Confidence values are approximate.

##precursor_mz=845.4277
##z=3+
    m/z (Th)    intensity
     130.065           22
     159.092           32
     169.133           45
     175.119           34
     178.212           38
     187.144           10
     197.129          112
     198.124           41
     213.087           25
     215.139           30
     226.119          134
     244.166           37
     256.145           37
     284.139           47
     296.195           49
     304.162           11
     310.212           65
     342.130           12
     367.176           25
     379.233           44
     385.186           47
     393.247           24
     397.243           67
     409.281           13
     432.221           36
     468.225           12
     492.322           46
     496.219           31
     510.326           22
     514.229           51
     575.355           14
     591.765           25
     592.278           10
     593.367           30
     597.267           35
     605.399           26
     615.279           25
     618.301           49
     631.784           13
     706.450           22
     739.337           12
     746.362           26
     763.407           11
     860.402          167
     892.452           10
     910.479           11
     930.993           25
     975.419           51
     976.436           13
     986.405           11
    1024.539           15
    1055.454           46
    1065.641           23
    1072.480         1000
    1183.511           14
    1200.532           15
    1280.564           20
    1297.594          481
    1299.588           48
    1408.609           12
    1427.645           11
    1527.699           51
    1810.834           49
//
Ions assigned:
W immonium 159.09
y1 175.12
a2 187.14
b2-H2O 197.13
int PQ-CO 198.12
int PD 213.09
b2 215.14
int PQ 226.12
int PW-CO 256.15
int PW 284.14
int PVV 296.20
y2 304.16
b3-H2O 310.21
int TPW-H2O 367.18
int TPW 385.19
int PVVT 397.24
int LPVV 409.28
y3 432.22
int PWTE 514.23
y9-H2O^2 591.77
b6-H2O 605.40
y4 618.30
b7-H2O 706.45
int PWTEPQ 739.34
y5 746.36
y6 860.40
y7 975.42
y8-NH3 1055.45
y8 1072.48
y9-NH3 1183.51
y9 1200.53
y10-NH3 1280.56
y10 1297.59
y11-H2O 1408.61
y12 1527.70
y14 1810.83
Ranking:
  LTLPVVTPWTEPQPDNQWQER	99%
PTMs: none
Molecular formula: C115H172N30O35
Monoisotopic mass: 2533.2601 Da
Intensity explained: 82%
Order not fixed by the main ion series: L1-T2, L3-T7, P8-W9, T10-E11

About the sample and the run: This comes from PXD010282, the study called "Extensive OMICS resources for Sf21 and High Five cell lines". Organisms in this study: Spodoptera frugiperda and Trichoplusia ni. Conditions of this sample: strain: High Five; material: cells; extract: tryptic peptides, high pH reversed-phase prefractionated; method: MaxQuant Andromeda peak list, HCD FTMS. The proteins were cleaved with trypsin. The peak lists were processed by MaxQuant, which moves fragments of known charge to their 1+ m/z.